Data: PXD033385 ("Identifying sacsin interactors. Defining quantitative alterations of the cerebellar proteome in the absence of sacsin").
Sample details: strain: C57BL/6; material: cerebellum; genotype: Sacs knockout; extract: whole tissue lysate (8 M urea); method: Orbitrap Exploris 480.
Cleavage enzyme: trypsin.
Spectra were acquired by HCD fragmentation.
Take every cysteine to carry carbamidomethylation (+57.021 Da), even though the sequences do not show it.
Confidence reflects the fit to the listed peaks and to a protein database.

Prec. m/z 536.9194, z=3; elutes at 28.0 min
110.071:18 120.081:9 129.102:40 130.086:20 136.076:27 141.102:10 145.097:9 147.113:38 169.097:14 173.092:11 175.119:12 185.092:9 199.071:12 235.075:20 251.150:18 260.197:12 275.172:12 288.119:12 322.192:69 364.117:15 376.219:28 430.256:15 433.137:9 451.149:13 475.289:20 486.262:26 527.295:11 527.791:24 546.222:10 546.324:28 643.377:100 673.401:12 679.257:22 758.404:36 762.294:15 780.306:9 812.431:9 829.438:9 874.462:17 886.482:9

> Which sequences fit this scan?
{"M(+15.99)SESLDTADPAVTGAK": 0.99}

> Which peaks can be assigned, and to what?
y(1) +K = 147.113 | y(3) +GA = 275.172 | y(4) +T = 376.219 | y(5) +V = 475.289 | y(6) +A = 546.324 | y(7) +P = 643.377 | y(7)²⁺ = 322.192 | y(8) +D = 758.404 | y(9) +A = 829.438 | b(2) +M(+15.99)S = 235.075 | b(3) +E = 364.117 | b(4) +S = 451.149 | b(6) +LD = 679.257 | b(7) +T = 780.306 | y(1)-H2O = 129.102 | y(1)-NH3 = 130.086 | b(4)-H2O = 433.137 | b(5)-H2O = 546.222 | b(7)-H2O = 762.294 | internal PA-CO = 141.102 | internal TA-CO = 145.097 | internal PA = 169.097 | internal TA = 173.092 | internal DTA = 288.119

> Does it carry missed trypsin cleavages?
No missed sites.